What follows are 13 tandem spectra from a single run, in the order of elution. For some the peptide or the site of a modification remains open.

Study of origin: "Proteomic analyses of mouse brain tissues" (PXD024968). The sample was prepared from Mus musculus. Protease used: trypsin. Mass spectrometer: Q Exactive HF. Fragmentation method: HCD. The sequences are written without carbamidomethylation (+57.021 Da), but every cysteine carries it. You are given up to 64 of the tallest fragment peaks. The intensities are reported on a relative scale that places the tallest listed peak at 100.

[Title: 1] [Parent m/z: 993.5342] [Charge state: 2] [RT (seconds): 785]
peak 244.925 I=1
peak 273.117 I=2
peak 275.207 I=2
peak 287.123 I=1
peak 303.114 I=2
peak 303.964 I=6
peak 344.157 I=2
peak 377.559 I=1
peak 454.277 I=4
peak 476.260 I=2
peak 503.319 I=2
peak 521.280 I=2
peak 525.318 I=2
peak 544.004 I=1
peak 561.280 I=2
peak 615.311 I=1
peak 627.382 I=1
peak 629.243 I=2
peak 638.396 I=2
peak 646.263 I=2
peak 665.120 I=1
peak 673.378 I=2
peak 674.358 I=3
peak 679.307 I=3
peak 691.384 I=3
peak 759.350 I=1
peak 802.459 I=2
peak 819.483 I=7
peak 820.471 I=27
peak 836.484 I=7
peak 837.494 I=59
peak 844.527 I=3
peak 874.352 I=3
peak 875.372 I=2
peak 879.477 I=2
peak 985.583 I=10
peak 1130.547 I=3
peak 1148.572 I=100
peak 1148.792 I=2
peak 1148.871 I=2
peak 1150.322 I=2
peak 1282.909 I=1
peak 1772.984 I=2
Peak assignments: -
Top hit: unidentified

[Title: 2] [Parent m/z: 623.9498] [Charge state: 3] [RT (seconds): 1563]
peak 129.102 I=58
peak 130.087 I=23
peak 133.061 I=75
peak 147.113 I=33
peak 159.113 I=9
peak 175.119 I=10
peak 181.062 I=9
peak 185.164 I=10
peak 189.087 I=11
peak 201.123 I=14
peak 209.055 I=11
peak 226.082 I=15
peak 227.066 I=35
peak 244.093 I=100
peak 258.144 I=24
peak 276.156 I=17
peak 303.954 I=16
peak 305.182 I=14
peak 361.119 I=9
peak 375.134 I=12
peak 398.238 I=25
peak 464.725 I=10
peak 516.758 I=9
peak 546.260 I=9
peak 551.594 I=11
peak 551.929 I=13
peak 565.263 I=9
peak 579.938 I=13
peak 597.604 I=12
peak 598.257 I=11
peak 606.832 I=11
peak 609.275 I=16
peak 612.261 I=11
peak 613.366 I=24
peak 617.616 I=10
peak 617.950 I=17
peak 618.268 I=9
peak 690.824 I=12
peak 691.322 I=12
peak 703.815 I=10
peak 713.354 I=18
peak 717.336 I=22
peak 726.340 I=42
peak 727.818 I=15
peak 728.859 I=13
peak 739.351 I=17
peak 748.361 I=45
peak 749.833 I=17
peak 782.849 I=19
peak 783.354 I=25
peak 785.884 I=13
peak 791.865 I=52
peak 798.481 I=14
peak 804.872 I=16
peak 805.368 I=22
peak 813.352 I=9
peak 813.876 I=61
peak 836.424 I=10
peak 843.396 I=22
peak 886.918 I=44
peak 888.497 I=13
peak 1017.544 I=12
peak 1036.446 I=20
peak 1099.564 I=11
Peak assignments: {"147.113": "y1 +K", "613.366": "y5", "748.361": "y13++", "813.876": "y14++ +M", "244.093": "b2 +DQ", "375.134": "b3 +M", "129.102": "y1-H2O", "130.087": "y1-NH3", "258.144": "y2-NH3", "739.351": "y13-H2O++", "804.872": "y14-H2O++", "805.368": "y14-NH3++", "226.082": "b2-H2O", "227.066": "b2-NH3", "617.950": "prec-H2O+++", "618.268": "prec-NH3+++"}
Top hit: DQMAATEQDKTPLQQK and a calcium ion in place of two protons (+37.947 Da), position not fixed by the fragments - tentative, 40%; other - tentative, 60%

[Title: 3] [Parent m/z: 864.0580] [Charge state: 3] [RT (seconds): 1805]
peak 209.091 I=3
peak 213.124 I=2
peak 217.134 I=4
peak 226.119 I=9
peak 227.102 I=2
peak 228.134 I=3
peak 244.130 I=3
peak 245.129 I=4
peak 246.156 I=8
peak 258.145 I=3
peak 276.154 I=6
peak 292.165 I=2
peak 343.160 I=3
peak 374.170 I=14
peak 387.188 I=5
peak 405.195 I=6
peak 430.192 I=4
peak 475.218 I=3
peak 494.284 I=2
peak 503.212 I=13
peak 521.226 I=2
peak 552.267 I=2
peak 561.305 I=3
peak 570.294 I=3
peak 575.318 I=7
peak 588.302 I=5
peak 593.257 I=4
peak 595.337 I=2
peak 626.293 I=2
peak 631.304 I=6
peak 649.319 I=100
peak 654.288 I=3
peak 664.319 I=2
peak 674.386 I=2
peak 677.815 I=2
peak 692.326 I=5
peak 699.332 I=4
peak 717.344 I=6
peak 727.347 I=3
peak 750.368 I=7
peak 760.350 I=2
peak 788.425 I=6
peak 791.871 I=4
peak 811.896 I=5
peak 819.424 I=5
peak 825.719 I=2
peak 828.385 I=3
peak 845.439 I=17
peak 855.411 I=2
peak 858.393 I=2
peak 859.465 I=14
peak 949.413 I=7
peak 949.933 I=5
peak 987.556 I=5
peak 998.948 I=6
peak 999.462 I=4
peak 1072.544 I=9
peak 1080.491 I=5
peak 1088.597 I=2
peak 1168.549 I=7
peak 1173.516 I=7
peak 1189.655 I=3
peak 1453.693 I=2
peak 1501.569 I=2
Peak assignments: {"246.156": "y2 +AR", "575.318": "y5 +TVE", "674.386": "y6 +V", "788.425": "y7 +N", "859.465": "y8 +A", "987.556": "y9 +K", "494.284": "y9++", "1088.597": "y10 +T", "1189.655": "y11 +T", "595.337": "y11++", "811.896": "y15++", "949.413": "y17++ +CD", "998.948": "y18++ +V", "1080.491": "y19++ +Y", "1173.516": "y21++ +GE", "244.130": "b2 +DK", "430.192": "b4 +GE", "593.257": "b5 +Y", "692.326": "b6 +V", "1501.569": "b13", "226.119": "b2-H2O", "227.102": "b2-NH3"}
Top hit: DKGEYVCDCGTDTTKANVTVEAR with an M+1 precursor - confident, 99%
Theoretical neutral mass: 2588.1483 Da
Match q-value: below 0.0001

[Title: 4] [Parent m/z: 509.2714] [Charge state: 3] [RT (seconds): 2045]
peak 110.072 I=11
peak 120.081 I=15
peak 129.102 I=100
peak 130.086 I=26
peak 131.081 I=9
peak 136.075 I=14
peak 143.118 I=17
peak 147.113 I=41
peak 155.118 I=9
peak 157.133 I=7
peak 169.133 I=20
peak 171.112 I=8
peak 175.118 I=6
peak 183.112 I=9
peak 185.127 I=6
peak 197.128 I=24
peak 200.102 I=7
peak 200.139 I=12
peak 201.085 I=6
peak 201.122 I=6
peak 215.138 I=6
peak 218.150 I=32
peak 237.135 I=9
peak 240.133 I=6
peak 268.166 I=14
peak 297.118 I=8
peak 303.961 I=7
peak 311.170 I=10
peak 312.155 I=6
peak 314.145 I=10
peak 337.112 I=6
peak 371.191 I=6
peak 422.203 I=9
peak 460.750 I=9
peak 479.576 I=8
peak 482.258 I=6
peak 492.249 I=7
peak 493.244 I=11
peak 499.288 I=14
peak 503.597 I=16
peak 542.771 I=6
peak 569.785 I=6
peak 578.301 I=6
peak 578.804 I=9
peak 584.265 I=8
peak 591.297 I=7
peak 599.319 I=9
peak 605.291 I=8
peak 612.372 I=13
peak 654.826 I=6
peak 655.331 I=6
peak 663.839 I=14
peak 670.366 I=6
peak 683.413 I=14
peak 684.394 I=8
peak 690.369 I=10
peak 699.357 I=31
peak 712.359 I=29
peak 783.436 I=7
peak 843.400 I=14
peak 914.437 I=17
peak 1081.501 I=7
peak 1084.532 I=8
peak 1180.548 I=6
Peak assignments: -
Top hit: no confident match

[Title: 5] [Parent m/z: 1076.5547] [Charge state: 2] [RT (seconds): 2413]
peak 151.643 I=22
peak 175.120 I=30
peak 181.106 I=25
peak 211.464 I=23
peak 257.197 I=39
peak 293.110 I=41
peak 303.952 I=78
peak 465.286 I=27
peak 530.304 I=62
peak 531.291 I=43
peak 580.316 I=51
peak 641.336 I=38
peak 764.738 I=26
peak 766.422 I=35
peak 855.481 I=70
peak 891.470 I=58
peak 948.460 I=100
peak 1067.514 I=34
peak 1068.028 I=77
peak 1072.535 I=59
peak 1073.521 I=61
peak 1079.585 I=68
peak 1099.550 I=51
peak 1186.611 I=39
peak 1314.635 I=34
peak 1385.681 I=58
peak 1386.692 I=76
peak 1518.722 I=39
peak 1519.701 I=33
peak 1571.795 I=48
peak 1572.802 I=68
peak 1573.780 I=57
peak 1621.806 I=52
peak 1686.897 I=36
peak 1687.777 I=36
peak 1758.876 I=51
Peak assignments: {"175.120": "y1 +R", "531.291": "y4 +NLQ[Deamidated]", "1073.521": "y9", "1186.611": "y10 +L", "1386.692": "y12 +AE", "1572.802": "y14 +SV", "1758.876": "y16 +AD", "948.460": "y17++ +H", "257.197": "b2 +KK", "465.286": "b4 +HA", "580.316": "b5 +D", "766.422": "b7 +SV", "1079.585": "b10 +AEL", "1621.806": "b15", "1068.028": "prec-NH3++"}
Top hit: KKHADSVAELGEQIDNLQ[Deamidated]R - tentative, 40%; KKHADSVAELGEQ[Deamidated]IDNLQR - doubtful, 35%; KKHADSVAELGEQIDN[Deamidated]LQR - doubtful, 15%
These differ only in where the modification sits.

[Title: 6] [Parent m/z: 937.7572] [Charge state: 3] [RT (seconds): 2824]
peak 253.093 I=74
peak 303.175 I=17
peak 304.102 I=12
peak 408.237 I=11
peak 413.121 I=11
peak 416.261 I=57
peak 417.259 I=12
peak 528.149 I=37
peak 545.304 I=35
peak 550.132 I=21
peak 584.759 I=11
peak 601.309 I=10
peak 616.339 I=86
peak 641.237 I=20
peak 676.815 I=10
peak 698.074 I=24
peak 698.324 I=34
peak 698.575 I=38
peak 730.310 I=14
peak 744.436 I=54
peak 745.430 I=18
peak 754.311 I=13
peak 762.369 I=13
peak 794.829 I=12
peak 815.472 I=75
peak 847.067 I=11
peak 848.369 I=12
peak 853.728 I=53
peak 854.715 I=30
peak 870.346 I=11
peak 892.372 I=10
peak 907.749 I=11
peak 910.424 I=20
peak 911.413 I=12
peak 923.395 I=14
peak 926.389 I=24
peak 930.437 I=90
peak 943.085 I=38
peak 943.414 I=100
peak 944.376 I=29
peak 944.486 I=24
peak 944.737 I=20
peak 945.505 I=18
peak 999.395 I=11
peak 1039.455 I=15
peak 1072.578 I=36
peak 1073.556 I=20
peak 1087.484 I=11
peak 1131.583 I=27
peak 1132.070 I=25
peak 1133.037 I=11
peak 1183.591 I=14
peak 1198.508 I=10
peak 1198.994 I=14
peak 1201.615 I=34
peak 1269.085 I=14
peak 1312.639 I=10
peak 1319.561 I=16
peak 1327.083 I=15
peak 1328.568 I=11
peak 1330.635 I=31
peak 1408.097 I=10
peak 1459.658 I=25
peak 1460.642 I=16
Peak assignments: {"303.175": "y2 +QR", "416.261": "y3 +L", "545.304": "y4 +E", "616.339": "y5 +A", "744.436": "y6 +K", "815.472": "y7 +A", "408.237": "y7++", "1072.578": "y9 +QE", "1201.615": "y10 +E", "601.309": "y10++", "1330.635": "y11 +E", "853.728": "y20+++", "253.093": "b2 +HD", "413.121": "b3 +C", "528.149": "b4 +D", "641.237": "b5 +L", "754.311": "b6 +L", "910.424": "b7 +R", "1039.455": "b8 +E", "870.346": "b13++", "1198.508": "b19++", "1183.591": "y10-H2O", "1312.639": "y11-H2O"}
Top hit: HDCDLLREQYEEEQEAKAELQR plus a sodium ion in place of a proton (+21.982 Da), site not determined - fairly confident, 90%

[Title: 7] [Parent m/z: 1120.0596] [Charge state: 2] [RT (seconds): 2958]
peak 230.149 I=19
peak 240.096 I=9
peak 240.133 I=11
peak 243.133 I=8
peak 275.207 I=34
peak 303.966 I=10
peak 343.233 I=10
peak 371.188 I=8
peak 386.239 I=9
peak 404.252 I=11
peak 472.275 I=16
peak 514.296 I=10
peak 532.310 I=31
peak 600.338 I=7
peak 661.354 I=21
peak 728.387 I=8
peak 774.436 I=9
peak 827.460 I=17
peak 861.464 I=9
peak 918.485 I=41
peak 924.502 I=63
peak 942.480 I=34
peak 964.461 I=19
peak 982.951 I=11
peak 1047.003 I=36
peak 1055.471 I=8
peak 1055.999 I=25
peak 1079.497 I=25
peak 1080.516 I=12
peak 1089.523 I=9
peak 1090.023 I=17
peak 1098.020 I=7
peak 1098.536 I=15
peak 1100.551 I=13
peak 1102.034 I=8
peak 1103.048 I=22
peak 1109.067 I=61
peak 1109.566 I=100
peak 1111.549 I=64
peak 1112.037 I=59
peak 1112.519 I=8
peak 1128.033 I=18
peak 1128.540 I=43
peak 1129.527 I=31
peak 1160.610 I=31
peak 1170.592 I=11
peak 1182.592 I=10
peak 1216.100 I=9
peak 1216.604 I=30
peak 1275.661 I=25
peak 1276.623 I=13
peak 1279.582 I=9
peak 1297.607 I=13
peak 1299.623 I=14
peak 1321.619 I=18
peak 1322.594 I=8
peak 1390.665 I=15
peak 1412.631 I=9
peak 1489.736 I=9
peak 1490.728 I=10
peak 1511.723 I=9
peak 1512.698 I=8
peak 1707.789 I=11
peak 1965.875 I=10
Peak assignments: {"275.207": "y2 +KK", "404.252": "y3 +E", "532.310": "y4 +Q", "661.354": "y5 +E", "774.436": "y6 +L", "861.464": "y7 +S", "918.485": "y8 +G", "1182.592": "y10 +LE[Cation:Na]", "1297.607": "y11 +D", "1412.631": "y12 +D", "1511.723": "y13 +V", "230.149": "b2 +TK", "343.233": "b3 +L", "472.275": "b4 +E", "600.338": "b5 +Q", "728.387": "b6 +Q", "827.460": "b7 +V", "942.480": "b8 +D", "1170.592": "b10 +DL", "1321.619": "b11 +E[Cation:Na]", "1707.789": "b15", "982.951": "b17++ +QE", "1047.003": "b18++ +K", "386.239": "y3-H2O", "514.296": "y4-H2O", "1111.549": "prec-NH3++"}
Top hit: TKLEQQVDDLEGSLEQEKK with a sodium ion in place of a proton (+21.982 Da) (unlocalised) - fairly confident, 90%

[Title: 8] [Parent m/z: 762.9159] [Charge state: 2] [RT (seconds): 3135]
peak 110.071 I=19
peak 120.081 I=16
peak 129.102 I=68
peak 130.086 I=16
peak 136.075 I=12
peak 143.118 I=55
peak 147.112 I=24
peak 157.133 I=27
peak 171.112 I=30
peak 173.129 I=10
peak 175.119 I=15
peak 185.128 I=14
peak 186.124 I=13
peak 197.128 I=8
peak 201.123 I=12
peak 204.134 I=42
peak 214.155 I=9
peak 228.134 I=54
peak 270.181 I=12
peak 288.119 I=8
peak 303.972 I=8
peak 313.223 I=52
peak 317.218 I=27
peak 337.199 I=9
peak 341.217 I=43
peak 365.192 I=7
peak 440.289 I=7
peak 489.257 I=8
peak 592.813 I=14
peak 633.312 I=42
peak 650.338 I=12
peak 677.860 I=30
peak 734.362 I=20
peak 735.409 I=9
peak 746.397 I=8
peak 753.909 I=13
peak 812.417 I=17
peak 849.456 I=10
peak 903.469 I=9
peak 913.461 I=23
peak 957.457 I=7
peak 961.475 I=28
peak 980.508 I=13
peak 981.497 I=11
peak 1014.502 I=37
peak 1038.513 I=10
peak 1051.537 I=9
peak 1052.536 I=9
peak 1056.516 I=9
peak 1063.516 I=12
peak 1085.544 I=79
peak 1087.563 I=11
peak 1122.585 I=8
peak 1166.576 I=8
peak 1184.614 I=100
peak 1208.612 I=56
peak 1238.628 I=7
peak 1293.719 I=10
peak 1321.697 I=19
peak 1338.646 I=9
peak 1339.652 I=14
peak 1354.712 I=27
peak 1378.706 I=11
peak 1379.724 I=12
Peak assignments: {"147.112": "y1 +K", "204.134": "y2 +G", "317.218": "y3 +I", "812.417": "y8", "913.461": "y9 +T", "1014.502": "y10 +T", "1085.544": "y11 +A", "1184.614": "y12 +V", "592.813": "y12++", "1354.712": "y14 +GI", "677.860": "y14++", "171.112": "b2 +AV", "228.134": "b3 +G", "341.217": "b4 +I", "440.289": "b5 +V", "1208.612": "b13", "1321.697": "b14 +I", "1378.706": "b15 +G", "129.102": "y1-H2O", "130.086": "y1-NH3", "186.124": "y2-H2O", "143.118": "a2", "313.223": "a4", "753.909": "prec-H2O++", "270.181": "int(VGI)"}
Top hit: AVGIVATTGVSTEIGK plus a sodium ion in place of a proton (+21.982 Da), site not determined - fairly confident, 90%

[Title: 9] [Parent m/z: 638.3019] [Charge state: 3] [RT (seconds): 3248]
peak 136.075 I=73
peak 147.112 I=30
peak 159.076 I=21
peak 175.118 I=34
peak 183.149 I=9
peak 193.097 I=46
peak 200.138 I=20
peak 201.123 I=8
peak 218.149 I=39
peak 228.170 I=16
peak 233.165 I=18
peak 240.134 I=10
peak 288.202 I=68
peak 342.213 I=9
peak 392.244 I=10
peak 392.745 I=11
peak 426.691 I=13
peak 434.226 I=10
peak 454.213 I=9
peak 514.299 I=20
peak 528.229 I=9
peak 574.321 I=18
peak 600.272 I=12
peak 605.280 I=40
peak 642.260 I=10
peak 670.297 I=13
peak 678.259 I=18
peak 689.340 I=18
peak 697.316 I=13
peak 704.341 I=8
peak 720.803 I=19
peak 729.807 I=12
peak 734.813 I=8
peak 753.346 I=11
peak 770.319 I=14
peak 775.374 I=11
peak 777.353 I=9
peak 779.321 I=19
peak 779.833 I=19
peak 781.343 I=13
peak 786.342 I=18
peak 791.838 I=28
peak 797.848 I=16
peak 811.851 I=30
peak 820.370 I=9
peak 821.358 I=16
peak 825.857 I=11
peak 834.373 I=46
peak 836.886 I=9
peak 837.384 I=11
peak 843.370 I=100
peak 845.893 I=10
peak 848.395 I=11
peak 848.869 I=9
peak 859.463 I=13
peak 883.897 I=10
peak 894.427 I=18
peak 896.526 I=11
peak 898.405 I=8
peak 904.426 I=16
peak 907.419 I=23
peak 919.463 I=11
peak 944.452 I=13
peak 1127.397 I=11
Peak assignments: {"147.112": "y1 +K", "218.149": "y2 +A", "574.321": "y5 +ENI", "689.340": "y6 +D", "729.807": "y13++", "786.342": "y14++ +L", "843.370": "y15++ +N", "907.419": "y16++ +K", "605.280": "y16+++", "228.170": "b2 +VK", "342.213": "b3 +N", "426.691": "b7++", "670.297": "b12++", "734.813": "b13++ +E", "791.838": "b14++ +N", "883.897": "b16++ +IA", "200.138": "y2-H2O", "201.123": "y2-NH3", "720.803": "y13-H2O++", "898.405": "y16-H2O++", "834.373": "b7-H2O"}
Top hit: VKNLTEEMAGLDENIAK + a calcium ion in place of two protons (+37.947 Da) (site open) - fairly confident, 90%

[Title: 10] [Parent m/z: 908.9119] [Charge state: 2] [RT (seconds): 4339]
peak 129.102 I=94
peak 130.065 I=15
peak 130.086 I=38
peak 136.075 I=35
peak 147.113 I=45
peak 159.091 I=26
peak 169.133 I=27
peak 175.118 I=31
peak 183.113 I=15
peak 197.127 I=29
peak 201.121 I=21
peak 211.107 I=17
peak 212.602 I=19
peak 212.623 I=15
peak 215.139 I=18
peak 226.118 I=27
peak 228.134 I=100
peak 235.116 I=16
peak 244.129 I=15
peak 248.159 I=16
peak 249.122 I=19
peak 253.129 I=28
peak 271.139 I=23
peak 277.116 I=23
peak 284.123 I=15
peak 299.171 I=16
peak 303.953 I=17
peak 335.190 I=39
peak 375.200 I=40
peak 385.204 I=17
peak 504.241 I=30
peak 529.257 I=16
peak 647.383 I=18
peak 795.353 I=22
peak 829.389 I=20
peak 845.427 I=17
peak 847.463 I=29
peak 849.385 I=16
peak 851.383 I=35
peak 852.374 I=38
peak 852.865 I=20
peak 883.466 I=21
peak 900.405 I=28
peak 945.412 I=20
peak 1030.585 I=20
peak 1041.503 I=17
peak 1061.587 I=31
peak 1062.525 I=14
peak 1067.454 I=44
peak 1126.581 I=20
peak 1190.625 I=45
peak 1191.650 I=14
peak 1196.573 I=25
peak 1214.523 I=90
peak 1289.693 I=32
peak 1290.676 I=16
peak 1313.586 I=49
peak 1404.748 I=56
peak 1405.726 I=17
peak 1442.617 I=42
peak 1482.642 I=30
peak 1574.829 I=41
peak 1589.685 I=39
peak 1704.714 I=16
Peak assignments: {"147.113": "y1 +K", "248.159": "y2 +T", "335.190": "y3 +S", "851.383": "y7", "1067.454": "y9 +TD", "1214.523": "y10 +F", "1313.586": "y11 +V", "1442.617": "y12 +E", "1589.685": "y13 +F", "795.353": "y13++", "852.374": "y14++ +N", "228.134": "b2 +IN", "375.200": "b3 +F", "504.241": "b4 +E", "1482.642": "b12", "129.102": "y1-H2O", "130.086": "y1-NH3", "211.107": "b2-NH3", "900.405": "prec-NH3++", "249.122": "int(FT)", "277.116": "int(FE)", "136.075": "immonium Y"}
Top hit: INFEVFTDTTYESTK + a sodium ion in place of a proton (+21.982 Da) (site open) - fairly confident, 90%

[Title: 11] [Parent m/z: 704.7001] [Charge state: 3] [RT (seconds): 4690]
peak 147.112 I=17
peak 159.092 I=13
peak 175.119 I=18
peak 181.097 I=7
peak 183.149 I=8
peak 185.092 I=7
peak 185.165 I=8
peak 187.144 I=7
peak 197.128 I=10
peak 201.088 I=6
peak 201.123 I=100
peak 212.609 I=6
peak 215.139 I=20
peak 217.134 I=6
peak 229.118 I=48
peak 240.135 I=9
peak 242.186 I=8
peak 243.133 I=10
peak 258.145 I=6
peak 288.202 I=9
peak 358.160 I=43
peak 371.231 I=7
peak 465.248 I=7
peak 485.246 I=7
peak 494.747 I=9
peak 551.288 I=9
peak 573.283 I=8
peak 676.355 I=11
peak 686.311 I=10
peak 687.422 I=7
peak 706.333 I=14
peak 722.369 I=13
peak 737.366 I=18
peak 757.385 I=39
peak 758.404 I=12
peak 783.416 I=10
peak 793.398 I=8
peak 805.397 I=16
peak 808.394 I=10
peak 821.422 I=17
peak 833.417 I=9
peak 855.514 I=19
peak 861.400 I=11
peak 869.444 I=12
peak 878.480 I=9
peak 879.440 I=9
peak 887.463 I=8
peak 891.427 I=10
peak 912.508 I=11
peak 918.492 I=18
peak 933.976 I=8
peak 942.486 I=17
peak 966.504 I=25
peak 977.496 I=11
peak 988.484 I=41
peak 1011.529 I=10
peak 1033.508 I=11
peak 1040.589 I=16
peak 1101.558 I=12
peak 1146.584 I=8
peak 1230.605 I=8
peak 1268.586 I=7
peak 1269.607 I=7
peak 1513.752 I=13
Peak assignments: -
Top hit: no confident match

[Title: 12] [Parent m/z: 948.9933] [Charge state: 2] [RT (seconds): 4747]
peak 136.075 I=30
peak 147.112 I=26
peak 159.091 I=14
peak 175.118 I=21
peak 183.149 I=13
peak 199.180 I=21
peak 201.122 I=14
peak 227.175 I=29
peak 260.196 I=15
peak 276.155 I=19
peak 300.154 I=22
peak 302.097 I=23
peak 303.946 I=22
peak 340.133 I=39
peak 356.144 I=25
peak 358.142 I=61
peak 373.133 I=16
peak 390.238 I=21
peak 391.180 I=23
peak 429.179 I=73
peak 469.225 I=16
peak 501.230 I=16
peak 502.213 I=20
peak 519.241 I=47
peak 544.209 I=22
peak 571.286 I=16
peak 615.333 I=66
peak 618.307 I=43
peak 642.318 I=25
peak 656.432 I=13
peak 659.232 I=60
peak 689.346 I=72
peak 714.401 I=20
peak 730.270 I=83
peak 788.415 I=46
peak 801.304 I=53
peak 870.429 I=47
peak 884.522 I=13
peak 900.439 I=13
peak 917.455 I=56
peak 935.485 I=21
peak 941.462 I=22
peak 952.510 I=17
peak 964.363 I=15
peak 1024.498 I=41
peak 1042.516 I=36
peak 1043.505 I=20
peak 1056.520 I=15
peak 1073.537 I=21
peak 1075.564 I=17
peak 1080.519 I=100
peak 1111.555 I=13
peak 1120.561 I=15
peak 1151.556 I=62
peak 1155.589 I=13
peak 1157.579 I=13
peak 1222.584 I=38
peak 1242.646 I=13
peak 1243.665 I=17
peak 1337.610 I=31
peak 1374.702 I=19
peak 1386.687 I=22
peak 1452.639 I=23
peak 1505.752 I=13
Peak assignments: -
Top hit: unassigned

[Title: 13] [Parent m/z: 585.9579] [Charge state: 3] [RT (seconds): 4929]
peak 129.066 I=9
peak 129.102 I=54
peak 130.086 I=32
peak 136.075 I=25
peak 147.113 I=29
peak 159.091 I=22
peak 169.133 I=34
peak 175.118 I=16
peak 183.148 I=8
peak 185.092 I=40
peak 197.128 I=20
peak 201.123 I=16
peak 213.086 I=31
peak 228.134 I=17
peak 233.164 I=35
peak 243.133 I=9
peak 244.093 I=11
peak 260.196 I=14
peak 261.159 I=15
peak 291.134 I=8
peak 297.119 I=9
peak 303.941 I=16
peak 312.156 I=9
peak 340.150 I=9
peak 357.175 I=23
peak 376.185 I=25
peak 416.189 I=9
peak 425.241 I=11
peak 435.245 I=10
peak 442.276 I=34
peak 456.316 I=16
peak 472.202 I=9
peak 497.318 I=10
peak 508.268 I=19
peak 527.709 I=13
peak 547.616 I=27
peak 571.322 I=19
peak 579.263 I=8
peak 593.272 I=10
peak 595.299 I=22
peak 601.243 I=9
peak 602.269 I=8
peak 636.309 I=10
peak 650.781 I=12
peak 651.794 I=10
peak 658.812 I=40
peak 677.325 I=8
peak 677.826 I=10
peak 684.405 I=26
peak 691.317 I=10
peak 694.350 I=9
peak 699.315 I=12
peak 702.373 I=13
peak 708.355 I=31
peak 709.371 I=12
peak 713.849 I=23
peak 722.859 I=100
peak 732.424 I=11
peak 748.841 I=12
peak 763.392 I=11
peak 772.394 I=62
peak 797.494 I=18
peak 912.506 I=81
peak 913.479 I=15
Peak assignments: {"147.113": "y1 +K", "260.196": "y2 +L", "456.316": "y4 +PV", "694.350": "y12++", "722.859": "y13++ +G", "772.394": "y14++ +V", "547.616": "y15+++ +P", "213.086": "b2 +DP", "312.156": "b3 +V", "129.102": "y1-H2O", "130.086": "y1-NH3", "713.849": "y13-H2O++", "763.392": "y14-H2O++", "185.092": "a2"}
Top hit: DPVGGSVEFQFVPVLK plus a calcium ion in place of two protons (+37.947 Da), site not determined - tentative, 40%; other - tentative, 60%